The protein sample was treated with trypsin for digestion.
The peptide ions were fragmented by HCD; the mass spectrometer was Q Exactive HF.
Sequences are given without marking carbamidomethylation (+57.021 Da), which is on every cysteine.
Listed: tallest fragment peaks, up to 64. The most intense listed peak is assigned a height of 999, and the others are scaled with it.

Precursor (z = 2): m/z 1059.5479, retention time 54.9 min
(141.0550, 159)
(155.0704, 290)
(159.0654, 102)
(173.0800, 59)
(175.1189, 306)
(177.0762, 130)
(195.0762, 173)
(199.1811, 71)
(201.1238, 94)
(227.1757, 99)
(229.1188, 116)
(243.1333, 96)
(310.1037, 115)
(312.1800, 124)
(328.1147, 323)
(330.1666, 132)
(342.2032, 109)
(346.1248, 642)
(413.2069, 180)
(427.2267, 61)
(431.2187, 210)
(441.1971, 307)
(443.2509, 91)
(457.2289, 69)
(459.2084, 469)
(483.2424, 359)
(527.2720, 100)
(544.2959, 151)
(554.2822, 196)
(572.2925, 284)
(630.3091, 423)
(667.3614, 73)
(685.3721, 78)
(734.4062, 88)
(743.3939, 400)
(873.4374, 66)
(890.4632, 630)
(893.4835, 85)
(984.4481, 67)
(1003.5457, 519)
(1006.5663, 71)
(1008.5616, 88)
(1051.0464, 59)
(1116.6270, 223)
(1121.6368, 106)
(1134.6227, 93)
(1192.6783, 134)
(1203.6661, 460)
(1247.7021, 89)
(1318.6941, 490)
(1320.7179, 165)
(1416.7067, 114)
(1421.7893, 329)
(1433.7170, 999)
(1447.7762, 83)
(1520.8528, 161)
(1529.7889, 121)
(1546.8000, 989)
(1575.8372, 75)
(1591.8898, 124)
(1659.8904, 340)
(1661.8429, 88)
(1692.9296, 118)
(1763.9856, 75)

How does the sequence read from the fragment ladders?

In neutral form, the 2+ precursor at m/z 1059.5479 has a mass of 2117.081 Da.

For the y series, read from the C-terminus and start from water plus a proton (19.018):
y1 175.1189: +156.1011 = R
y2 312.1800: +137.0611 = H
y4 483.2424: +171.0624 = maybe G + N; order not shown
y5 630.3091: +147.0667 = F
y6 743.3939: +113.0848 = L/I
y7 890.4632: +147.0693 = F
y8 1003.5457: +113.0825 = L/I
y9 1116.6270: +113.0813 = L/I
y10 1203.6661: +87.0391 = S
y11 1318.6941: +115.0280 = D
y12 1433.7170: +115.0229 = D
y13 1546.8000: +113.0830 = L/I
y14 1659.8904: +113.0904 = L/I
What is left from the last y ion to MH+: 458.20 = a gap of unknown composition

b ladder, starting at 1.007 for a proton, read from the N-terminus:
b? 346.1248: +345.1175 = a gap of unknown composition
b? 459.2084: +113.0836 = L/I
b? 572.2925: +113.0841 = L/I
b? 685.3721: +113.0796 = L/I

These singly charged ions give only part of the sequence: <gap 345.1175>LLLDDSLLFLF<gap 171.0624>HR. Read L as L or I.

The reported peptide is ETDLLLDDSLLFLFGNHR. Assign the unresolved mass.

ETD accounts for the 345.1175 gap (calc. 345.117).
GN accounts for the 171.0624 gap (calc. 171.064).
Calculated mass 2117.079 Da; observed 2117.081 Da.

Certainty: 0.99
Ions assigned:
* 175.1189 = y1
* 312.1800 = y2
* 483.2424 = y4
* 630.3091 = y5
* 743.3939 = y6
* 890.4632 = y7
* 1003.5457 = y8
* 1116.6270 = y9
* 1203.6661 = y10
* 1318.6941 = y11
* 1433.7170 = y12
* 1546.8000 = y13
* 1659.8904 = y14
* 346.1248 = b3
* 459.2084 = b4
* 572.2925 = b5
* 685.3721 = b6
* 873.4374 = y7-NH3
* 328.1147 = b3-H2O
* 441.1971 = b4-H2O
* 554.2822 = b5-H2O
* 667.3614 = b6-H2O
* 984.4481 = b9-H2O
* 544.2959 = a5
* 199.1811 = LL-CO internal
* 201.1238 = SL internal
* 227.1757 = LL internal
* 229.1188 = DL internal
* 330.1666 = TDL internal
* 342.2032 = DLL internal
* 443.2509 = TDLL internal
* 457.2289 = LLDD internal